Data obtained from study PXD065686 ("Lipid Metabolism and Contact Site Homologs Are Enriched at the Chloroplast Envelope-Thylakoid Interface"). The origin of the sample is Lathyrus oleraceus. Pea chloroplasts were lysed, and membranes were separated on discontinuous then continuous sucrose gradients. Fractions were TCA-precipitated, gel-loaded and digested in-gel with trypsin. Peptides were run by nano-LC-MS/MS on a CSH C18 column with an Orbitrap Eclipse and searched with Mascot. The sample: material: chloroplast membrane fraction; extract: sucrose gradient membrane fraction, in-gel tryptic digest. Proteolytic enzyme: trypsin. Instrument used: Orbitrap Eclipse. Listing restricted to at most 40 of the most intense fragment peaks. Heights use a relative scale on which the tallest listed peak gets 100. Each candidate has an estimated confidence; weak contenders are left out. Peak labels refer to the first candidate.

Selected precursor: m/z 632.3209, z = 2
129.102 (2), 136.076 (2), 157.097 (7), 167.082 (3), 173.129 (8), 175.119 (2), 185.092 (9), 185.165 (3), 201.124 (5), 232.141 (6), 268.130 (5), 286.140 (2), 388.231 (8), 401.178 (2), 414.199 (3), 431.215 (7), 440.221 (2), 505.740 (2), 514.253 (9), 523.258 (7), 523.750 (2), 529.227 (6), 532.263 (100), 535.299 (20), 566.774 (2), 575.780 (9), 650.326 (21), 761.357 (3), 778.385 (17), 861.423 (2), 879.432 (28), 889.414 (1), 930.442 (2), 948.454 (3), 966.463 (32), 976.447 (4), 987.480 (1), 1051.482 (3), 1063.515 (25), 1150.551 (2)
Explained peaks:
- y1, 175.119
- y2, 232.141
- y4, 388.231
- y5, 535.299
- y6, 650.326
- y7, 778.385
- y8, 879.432
- y8++, 440.221
- y9, 966.463
- y10, 1063.515
- y10++, 532.263
- y11, 1150.551
- y11++, 575.780
- b2, 201.124
- y7-NH3, 761.357
- y8-H2O, 861.423
- y8-H2O++, 431.215
- y9-H2O, 948.454
- y10-H2O++, 523.258
- y10-NH3++, 523.750
- y11-H2O++, 566.774
- a2, 173.129
- int(GV-CO), 129.102
- int(GV), 157.097
- int(SP-H2O), 167.082
- int(SP), 185.092
- int(PST-H2O), 268.130
- int(PST), 286.140
- int(PSTQ), 414.199
- int(PSTQD), 529.227
ID: LSPSTQDFGVGR (firm)
Modifications: none
Elemental formula: C54H86N16O19
Theoretical neutral mass: 1262.6255 Da
Mass error: +1.4 ppm
Intensity explained: 92%
Order not shown by the fragments: G9-V10